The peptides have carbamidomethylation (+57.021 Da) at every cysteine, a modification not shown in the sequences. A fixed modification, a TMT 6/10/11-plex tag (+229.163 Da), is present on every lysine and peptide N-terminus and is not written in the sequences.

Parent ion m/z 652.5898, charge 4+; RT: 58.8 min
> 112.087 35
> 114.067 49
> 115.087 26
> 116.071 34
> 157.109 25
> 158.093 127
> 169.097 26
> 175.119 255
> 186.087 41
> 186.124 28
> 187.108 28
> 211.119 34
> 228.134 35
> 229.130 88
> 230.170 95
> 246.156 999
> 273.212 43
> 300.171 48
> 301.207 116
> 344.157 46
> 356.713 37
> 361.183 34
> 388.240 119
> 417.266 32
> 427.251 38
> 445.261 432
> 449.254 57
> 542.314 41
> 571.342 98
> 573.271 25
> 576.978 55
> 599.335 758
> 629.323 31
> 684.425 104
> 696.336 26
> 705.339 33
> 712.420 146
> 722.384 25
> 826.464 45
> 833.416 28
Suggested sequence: ASGPGLNASGIPASLPVEFTIDAR plus a calcium ion in place of two protons (+37.947 Da), site not determined - possible, 40%; alternatively another sequence or form - possible, 60%
Ion assignments: 112.087 -> immonium R-NH3, 157.109 -> y1-H2O, 158.093 -> y1-NH3, 169.097 -> PA internal, 175.119 -> y1, 186.087 -> NA internal, 228.134 -> LN internal, 229.130 -> y2-NH3, 230.170 -> tag ion, 246.156 -> y2, 273.212 -> a1, 301.207 -> b1, 344.157 -> y3-NH3, 361.183 -> y3, 388.240 -> b2, 417.266 -> a3, 427.251 -> b3-H2O, 445.261 -> b3, 542.314 -> b4, 571.342 -> a5, 599.335 -> b5, 684.425 -> a6, 712.420 -> b6, 722.384 -> y6, 826.464 -> b7

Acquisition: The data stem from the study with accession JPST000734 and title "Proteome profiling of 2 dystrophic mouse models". Sample: Mus musculus. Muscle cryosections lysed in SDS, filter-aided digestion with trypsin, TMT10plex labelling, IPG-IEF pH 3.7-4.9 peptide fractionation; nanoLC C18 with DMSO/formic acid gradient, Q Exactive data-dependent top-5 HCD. Sample details: strain: C57BL/6 background; material: tibialis anterior muscle; health: mixed: healthy and Duchenne muscular dystrophy models; time: 16 weeks of age; multiplexed genotypes: wild type, mdx, mdx52 (3 mice each); fraction: IEF fraction 41. Protease: trypsin. The measurements used Q Exactive as the mass spectrometer and HCD for fragmentation.